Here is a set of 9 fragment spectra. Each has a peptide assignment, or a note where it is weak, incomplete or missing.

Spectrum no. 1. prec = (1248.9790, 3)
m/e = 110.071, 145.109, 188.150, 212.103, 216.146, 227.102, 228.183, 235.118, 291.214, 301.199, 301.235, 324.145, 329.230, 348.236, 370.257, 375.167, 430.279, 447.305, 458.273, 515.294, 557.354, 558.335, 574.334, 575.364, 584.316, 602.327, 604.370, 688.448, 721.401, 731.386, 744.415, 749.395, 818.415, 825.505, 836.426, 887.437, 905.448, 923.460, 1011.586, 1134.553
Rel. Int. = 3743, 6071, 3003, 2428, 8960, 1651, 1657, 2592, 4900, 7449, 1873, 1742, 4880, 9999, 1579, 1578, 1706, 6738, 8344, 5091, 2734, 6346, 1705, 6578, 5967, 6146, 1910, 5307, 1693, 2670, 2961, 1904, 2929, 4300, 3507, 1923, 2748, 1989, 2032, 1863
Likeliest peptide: (+144.10)-ALEGSFSSPNYPK(+144.10)PHPELAYC(+57.02)VWHIQVGK(+144.10) at M+1 [good, 95%]
Modifications: an iTRAQ 4-plex tag on the N-terminus, an iTRAQ 4-plex tag on K13, carbamidomethylation on C21 and an iTRAQ 4-plex tag on K29 | Neutral mass: 3743.915 Da (M+1 peak) | Order taken from the database: P9-N10, Y11-V22
Labelled peaks: imm. H (110.071), whole tag (145.109), a1 (188.150), internal-PN (212.103), b1 (216.146), internal-PE (227.102), internal-PH (235.118), y1 (291.214), a2 (301.235), internal-WH (324.145), b2 (329.230), y2 (348.236), internal-PK(+144.10) (370.257), internal-PNY (375.167), a3 (430.279), y3 (447.305), b3 (458.273), b4 (515.294), y4-H2O (557.354), y4-NH3 (558.335), a5 (574.334), y4 (575.364), b5-H2O (584.316), b5 (602.327), internal-PK(+144.10)PH (604.370), y5 (688.448), a6 (721.401), b6-H2O (731.386), internal-PNYPK(+144.10) (744.415), b6 (749.395), b7-H2O (818.415), y6 (825.505), b7 (836.426), b8-H2O (905.448), b8 (923.460), y7 (1011.586), b10 (1134.553)

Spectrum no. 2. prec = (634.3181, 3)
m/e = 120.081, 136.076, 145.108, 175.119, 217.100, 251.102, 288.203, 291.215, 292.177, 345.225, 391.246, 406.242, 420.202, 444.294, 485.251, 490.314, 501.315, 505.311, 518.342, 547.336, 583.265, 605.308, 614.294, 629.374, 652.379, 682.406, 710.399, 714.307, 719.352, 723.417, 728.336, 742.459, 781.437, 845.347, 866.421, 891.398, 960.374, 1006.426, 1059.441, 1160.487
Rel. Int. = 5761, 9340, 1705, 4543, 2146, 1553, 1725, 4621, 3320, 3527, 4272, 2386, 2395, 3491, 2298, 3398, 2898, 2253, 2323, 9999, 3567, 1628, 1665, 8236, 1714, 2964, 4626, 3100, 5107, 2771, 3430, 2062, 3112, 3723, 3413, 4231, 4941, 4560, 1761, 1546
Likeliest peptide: (+144.10)-FVVGYALDYNEYFR at M+1 [firm, 99%]
Modifications: an iTRAQ 4-plex tag on the N-terminus | Neutral mass: 1899.932 Da (M+1 peak) | Order taken from the database: Y12-F13
Labelled peaks: imm. F (120.081), imm. Y (136.076), whole tag (145.108), y1 (175.119), b1 (292.177), b2 (391.246), y3 (485.251), b3 (490.314), b4 (547.336), y4 (614.294), a5 (682.406), b5 (710.399), y5 (728.336), b6 (781.437), y6 (891.398), y7 (1006.426)

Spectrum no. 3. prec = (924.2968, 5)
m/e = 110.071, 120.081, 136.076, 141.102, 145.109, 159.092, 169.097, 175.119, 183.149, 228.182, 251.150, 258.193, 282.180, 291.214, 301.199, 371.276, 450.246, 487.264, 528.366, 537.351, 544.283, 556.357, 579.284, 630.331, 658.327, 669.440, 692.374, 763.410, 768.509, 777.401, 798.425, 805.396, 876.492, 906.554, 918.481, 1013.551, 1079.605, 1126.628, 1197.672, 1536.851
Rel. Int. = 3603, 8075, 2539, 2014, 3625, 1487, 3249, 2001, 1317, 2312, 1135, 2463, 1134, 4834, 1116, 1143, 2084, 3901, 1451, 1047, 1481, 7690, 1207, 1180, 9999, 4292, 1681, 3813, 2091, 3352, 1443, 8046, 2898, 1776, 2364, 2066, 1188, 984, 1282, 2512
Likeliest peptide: (+144.10)-LNDGNFIPALGFGTYK(+144.10)PEEVNENK(+144.10)PLEAIHLALEAGFR at M+1 [good, 85%]
Modifications: an iTRAQ 4-plex tag on the N-terminus, an iTRAQ 4-plex tag on K16 and an iTRAQ 4-plex tag on K24 | Neutral mass: 4616.448 Da (M+1 peak) | Order taken from the database: N2-D3, P8-K24, P25-E27, A35-F37
Labelled peaks: imm. H (110.071), imm. F (120.081), imm. Y (136.076), internal-PA-CO (141.102), whole tag (145.109), internal-PA (169.097), y1 (175.119), internal-IH (251.150), b1 (258.193), internal-IPA (282.180), y4 (450.246), b3 (487.264), b4 (544.283), y5 (579.284), a5 (630.331), b5 (658.327), y6 (692.374), y7 (763.410), a6 (777.401), b6 (805.396), y8 (876.492), b7 (918.481), y9 (1013.551), y10 (1126.628), y11 (1197.672), y14 (1536.851)

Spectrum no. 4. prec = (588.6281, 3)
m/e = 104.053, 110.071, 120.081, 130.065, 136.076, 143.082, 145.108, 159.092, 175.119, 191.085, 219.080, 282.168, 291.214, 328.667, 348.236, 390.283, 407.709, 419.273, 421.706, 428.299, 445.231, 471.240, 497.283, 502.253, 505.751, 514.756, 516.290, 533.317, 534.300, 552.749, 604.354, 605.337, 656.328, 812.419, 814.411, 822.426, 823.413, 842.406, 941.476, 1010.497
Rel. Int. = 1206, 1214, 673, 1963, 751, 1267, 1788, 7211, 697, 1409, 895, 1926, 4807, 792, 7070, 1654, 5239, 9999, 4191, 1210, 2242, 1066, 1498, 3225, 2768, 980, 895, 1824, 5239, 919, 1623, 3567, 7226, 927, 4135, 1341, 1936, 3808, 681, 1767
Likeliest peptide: (+144.10)-HYGPGWVSMAN(+0.98)AGK(+144.10) [fair, 75%] / (+144.10)-HYGPGWVSMANAGK(+144.10) at M+1 [speculative, 10%]
The 1 Da shift has two readings: isotope or deamidation.
Neutral mass: 1762.862 Da
Labelled peaks for the first candidate: imm. M (104.053), imm. H (110.071), imm. Y (136.076), whole tag (145.108), imm. W (159.092), internal-SM-CO (191.085), internal-SM (219.080), b1 (282.168), y1 (291.214), b5(2+) (328.667), y2 (348.236), y3 (419.273), b6(2+) (421.706), b2 (445.231), b7(2+) (471.240), b3 (502.253), b8-H2O(2+) (505.751), b8(2+) (514.756), y4-H2O (516.290), y4 (534.300), y5 (605.337), b5 (656.328), a6 (814.411), y7 (823.413), b6 (842.406), b7 (941.476), b8-H2O (1010.497)

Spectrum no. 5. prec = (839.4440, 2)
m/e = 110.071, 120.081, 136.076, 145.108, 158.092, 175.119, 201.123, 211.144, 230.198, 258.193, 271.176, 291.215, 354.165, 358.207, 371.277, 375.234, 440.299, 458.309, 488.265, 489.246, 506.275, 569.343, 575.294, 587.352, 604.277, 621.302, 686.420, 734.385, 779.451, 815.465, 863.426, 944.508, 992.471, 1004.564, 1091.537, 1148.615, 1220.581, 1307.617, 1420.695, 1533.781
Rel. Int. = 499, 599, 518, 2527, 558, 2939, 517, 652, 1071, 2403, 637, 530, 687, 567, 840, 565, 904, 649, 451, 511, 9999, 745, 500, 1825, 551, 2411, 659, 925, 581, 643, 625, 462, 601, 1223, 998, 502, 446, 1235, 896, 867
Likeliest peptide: (+144.10)-LLSEVEELN(+0.98)MSLR [firm, 99%]
Modifications: an iTRAQ 4-plex tag on the N-terminus and deamidation on N9 | Mass error: -2.5 ppm | Neutral mass: 1676.873 Da | Order taken from the database: S11-L12
Labelled peaks: whole tag (145.108), y1-NH3 (158.092), y1 (175.119), internal-LS (201.123), a1 (230.198), b1 (258.193), y2-NH3 (271.176), y3-NH3 (358.207), b2 (371.277), y3 (375.234), b3-H2O (440.299), b3 (458.309), y4-H2O (488.265), y4-NH3 (489.246), y4 (506.275), b4-H2O (569.343), b4 (587.352), y5-NH3 (604.277), y5 (621.302), b5 (686.420), y6 (734.385), b6 (815.465), y7 (863.426), b7 (944.508), y8 (992.471), y9 (1091.537), y10 (1220.581), y11 (1307.617), y12 (1420.695)

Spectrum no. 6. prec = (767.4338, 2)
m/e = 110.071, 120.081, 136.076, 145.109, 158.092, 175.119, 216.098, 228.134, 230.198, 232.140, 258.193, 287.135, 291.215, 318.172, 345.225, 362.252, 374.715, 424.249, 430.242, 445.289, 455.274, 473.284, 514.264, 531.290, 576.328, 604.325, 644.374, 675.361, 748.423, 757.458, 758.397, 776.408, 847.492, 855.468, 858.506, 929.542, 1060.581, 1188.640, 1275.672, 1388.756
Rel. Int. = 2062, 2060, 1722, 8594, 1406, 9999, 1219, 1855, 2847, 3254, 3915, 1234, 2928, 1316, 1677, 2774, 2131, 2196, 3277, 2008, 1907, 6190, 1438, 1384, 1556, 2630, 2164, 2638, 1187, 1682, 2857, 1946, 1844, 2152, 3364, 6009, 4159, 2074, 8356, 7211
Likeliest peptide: (+144.10)-LSQMATILNLER at M+1 [firm, 99%]
Modifications: an iTRAQ 4-plex tag on the N-terminus | Neutral mass: 1532.853 Da (M+1 peak) | Order taken from the database: N9-E11
Labelled peaks: whole tag (145.109), y1-NH3 (158.092), y1 (175.119), internal-SQ (216.098), internal-LN (228.134), a1 (230.198), b1 (258.193), y2-NH3 (287.135), b2 (345.225), a3 (445.289), b3-H2O (455.274), b3 (473.284), y4-NH3 (514.264), y4 (531.290), a4 (576.328), b4 (604.325), y5 (644.374), b5 (675.361), y6 (757.458), b6-H2O (758.397), b6 (776.408), y7 (858.506), y8 (929.542), y9 (1060.581), y10 (1188.640), y11 (1275.672)

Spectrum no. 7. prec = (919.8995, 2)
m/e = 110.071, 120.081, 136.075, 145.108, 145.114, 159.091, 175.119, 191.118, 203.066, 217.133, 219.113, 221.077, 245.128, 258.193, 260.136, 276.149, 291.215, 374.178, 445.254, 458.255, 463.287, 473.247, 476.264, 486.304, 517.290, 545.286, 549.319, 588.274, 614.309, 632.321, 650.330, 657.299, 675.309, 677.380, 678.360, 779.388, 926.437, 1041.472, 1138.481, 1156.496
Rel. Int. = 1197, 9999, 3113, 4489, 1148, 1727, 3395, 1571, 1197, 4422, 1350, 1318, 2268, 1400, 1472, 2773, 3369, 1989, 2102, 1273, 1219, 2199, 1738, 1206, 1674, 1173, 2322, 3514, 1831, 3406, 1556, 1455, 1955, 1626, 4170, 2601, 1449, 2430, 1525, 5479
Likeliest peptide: (+144.10)-MLSSSFEDDPFFADS [firm, 99%]
Modifications: an iTRAQ 4-plex tag on the N-terminus | Mass error: +0.3 ppm | Neutral mass: 1837.784 Da | Termini: one end was not made by the enzyme | Order taken from the database: L2-S3, F6-E7, P10-A13, D14-S15
Labelled peaks: imm. F (120.081), whole tag (145.108), y2-H2O (203.066), y2 (221.077), b1 (276.149), b3-H2O (458.255), b3 (476.264), b4-H2O (545.286), b5-H2O (632.321), b5 (650.330), b6-H2O (779.388), b7 (926.437), b8 (1041.472), b9-H2O (1138.481), b9 (1156.496)

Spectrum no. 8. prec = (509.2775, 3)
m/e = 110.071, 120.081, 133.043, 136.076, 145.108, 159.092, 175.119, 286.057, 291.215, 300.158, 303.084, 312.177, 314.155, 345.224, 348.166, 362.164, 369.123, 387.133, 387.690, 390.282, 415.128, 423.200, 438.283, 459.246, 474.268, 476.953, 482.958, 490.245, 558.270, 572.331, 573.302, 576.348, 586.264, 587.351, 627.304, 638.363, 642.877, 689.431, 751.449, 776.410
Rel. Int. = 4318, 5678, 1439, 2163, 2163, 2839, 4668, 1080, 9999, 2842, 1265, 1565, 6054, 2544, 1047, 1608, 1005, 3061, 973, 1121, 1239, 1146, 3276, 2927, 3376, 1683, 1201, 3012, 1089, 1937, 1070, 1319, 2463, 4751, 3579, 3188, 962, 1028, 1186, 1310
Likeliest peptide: (+144.10)-DYYHILGIDK(+144.10) at M+1 [good, 90%]
Modifications: an iTRAQ 4-plex tag on the N-terminus and an iTRAQ 4-plex tag on K10 | Neutral mass: 1524.811 Da (M+1 peak) | Order taken from the database: D1-Y2, G7-D9
Labelled peaks: imm. H (110.071), imm. Y (136.076), whole tag (145.108), y1 (291.215), b4(2+) (362.164), b2 (423.200), a3 (558.270), y4 (576.348), b3 (586.264), y5 (689.431)

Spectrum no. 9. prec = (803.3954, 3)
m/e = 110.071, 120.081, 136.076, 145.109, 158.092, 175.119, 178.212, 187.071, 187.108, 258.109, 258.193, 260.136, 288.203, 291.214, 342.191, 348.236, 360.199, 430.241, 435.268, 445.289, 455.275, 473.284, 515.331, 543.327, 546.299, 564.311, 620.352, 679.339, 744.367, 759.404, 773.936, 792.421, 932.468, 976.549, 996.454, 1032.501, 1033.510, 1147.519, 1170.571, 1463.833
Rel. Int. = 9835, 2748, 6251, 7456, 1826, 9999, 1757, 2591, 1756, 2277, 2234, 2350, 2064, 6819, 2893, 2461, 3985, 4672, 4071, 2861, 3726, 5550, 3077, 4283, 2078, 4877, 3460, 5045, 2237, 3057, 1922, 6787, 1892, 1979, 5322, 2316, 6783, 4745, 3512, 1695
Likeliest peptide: (+144.10)-GASLFTC(+57.02)DLQHTETGEEVLR at M+1 [good, 90%]
Modifications: an iTRAQ 4-plex tag on the N-terminus and carbamidomethylation on C7 | Neutral mass: 2407.164 Da (M+1 peak) | Order taken from the database: G1-S3, T6-D8, L9-Q10, E13-V18
Labelled peaks: imm. H (110.071), imm. F (120.081), whole tag (145.109), y1-NH3 (158.092), y1 (175.119), internal-GE (187.071), y2 (288.203), b3-H2O (342.191), b3 (360.199), a4 (445.289), b4-H2O (455.275), b4 (473.284), b5 (620.352), y8 (932.468), b8 (996.454), y9 (1033.510), y10 (1170.571)

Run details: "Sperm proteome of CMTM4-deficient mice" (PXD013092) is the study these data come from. Taxon: Mus musculus. Recorded for this sample: material: sperm; itraq mix: Cmtm4 knockout and wild type. The protein sample was treated with trypsin for digestion. The data come from Q Exactive.